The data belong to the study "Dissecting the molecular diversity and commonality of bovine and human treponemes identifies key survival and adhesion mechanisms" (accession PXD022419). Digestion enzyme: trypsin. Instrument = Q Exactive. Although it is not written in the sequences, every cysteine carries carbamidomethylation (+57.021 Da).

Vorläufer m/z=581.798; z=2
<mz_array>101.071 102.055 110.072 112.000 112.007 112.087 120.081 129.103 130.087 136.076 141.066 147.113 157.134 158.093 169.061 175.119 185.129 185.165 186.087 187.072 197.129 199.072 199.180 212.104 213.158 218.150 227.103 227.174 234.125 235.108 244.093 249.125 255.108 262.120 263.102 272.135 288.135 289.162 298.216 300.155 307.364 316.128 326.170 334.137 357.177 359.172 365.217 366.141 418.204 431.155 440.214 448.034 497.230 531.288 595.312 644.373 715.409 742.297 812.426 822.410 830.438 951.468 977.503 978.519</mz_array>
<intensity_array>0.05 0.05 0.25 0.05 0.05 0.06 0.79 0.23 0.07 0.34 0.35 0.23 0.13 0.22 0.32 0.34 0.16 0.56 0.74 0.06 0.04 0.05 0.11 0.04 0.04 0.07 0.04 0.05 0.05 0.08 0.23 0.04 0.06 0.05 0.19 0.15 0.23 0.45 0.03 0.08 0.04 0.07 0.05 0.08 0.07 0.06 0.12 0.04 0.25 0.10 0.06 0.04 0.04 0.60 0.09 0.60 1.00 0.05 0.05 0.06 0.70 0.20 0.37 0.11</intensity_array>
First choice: ANFDALLENR
Confidence: secure
Alternatives: none in contention
Modified residues: none | Matched intensity: 68% | Order not fixed by the main ion series: A1-N2
Matched peaks:
| m/z | ion |
|---|---|
| 175.119 | y1 |
| 289.162 | y2 |
| 418.204 | y3 |
| 531.288 | y4 |
| 644.373 | y5 |
| 715.409 | y6 |
| 830.438 | y7 |
| 977.503 | y8 |
| 186.087 | b2 |
| 272.135 | y2-NH3 |
| 812.426 | y7-H2O |
| 169.061 | b2-NH3 |
| 316.128 | b3-NH3 |
| 431.155 | b4-NH3 |
| 158.093 | a2 |
| 157.134 | internal-AL-CO |
| 185.129 | internal-AL |
| 187.072 | internal-DA |
| 199.180 | internal-LL-CO |
| 227.174 | internal-LL |
| 234.125 | internal-NF-CO |
| 235.108 | internal-FD-CO |
| 244.093 | internal-EN |
| 262.120 | internal-NF |
| 263.102 | internal-FD |
| 300.155 | internal-DAL |
| 334.137 | internal-FDA |
| 357.177 | internal-LEN |
| 102.055 | immonium E |
| 112.087 | immonium R-NH3 |
| 120.081 | immonium F |